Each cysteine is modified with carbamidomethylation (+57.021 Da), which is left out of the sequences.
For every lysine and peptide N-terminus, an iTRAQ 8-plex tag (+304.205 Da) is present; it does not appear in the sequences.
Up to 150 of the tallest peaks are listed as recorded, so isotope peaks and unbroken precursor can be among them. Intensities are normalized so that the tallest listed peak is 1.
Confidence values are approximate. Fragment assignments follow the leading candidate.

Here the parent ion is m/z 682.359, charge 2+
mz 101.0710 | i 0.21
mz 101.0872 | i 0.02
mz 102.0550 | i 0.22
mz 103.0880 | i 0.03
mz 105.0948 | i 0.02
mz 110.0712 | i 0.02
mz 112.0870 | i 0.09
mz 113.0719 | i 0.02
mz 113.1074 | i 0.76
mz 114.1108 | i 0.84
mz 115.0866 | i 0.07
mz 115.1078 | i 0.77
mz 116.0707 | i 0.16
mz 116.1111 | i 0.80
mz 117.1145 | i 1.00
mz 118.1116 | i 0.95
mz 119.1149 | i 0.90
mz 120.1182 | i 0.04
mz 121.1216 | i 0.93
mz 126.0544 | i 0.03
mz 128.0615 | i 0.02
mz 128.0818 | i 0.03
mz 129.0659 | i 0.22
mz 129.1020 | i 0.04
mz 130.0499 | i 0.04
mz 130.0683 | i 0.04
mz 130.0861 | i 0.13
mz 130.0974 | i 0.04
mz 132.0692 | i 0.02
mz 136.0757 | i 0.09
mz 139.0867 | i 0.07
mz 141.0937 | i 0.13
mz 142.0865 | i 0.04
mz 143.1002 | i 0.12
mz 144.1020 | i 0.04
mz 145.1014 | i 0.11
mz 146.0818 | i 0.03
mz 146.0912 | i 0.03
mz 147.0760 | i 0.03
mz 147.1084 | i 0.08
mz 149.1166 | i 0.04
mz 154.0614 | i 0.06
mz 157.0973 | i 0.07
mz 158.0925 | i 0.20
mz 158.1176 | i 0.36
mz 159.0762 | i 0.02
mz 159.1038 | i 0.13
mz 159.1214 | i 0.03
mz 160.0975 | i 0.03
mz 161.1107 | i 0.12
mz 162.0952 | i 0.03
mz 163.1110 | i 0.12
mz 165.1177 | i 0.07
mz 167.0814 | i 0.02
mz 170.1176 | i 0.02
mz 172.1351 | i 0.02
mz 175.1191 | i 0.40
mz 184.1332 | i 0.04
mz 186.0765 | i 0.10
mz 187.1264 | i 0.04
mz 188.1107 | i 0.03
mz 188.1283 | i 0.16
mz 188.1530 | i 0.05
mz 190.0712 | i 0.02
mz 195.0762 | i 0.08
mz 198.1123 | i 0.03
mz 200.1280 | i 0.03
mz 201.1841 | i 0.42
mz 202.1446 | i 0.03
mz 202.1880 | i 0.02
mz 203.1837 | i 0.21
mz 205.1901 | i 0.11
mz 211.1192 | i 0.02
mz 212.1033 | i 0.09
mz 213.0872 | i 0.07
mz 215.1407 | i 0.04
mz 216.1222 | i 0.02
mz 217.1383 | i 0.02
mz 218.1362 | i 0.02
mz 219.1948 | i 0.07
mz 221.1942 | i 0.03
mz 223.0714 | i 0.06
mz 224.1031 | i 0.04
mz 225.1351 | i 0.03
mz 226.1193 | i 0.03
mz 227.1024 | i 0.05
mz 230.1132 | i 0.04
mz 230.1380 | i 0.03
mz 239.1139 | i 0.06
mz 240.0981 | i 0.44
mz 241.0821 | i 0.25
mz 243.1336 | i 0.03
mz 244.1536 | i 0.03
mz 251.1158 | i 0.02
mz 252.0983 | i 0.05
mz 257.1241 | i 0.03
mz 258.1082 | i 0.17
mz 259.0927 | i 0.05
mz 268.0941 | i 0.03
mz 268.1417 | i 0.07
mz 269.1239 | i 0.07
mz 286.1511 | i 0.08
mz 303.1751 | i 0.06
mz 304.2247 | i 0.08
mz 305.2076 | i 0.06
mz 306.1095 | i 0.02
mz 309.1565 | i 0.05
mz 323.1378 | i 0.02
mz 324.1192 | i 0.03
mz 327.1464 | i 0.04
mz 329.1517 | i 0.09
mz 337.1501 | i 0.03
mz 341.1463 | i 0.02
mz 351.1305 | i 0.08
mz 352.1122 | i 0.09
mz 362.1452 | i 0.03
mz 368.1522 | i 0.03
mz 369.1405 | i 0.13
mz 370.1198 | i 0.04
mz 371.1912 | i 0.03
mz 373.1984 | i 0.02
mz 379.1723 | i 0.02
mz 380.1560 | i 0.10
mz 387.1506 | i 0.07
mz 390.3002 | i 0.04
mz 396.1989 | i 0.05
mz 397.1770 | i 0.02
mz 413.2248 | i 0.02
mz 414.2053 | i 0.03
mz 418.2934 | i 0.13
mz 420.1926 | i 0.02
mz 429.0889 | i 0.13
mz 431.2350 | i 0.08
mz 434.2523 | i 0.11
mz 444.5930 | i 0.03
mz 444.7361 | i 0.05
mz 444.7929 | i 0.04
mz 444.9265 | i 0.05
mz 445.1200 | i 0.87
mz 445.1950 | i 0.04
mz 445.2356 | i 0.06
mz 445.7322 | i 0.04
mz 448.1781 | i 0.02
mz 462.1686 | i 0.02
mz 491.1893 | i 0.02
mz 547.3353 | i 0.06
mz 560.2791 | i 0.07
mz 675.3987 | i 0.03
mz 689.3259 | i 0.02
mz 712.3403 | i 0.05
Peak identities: [(101.07, "Q immonium"), (102.06, "E immonium"), (112.09, "R-NH3 immonium"), (113.11, "tag reporter"), (114.11, "tag reporter"), (115.11, "tag reporter"), (116.11, "tag reporter"), (117.11, "tag reporter"), (118.11, "tag reporter"), (119.11, "tag reporter"), (120.12, "tag reporter"), (121.12, "tag reporter"), (158.09, "y1-NH3"), (175.12, "y1"), (286.15, "y2-NH3"), (303.18, "y2"), (305.21, "tag ion"), (390.30, "a1"), (413.22, "y3-H2O"), (414.21, "y3-NH3"), (418.29, "b1"), (431.24, "y3"), (547.34, "b2"), (560.28, "y4"), (675.40, "b3"), (689.33, "y5")]
Peptide candidates: {"LEQEEQQR": 0.90}
Modifications: only the fixed ones | Formula: C49[13C]7H94N17[15N]O21 | Monoisotopic mass: 1362.7046 Da | Intensity explained: 50% | Bonds covered: 7 of 7 | Order not shown by the fragments: none

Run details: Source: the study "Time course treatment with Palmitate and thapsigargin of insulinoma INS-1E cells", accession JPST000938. The sample under study is from Rattus rattus. Conditions of this sample: material: INS-1E insulinoma cells; strain: INS-1E. Protease for the digest: trypsin. Acquired on LTQ Orbitrap Velos with HCD.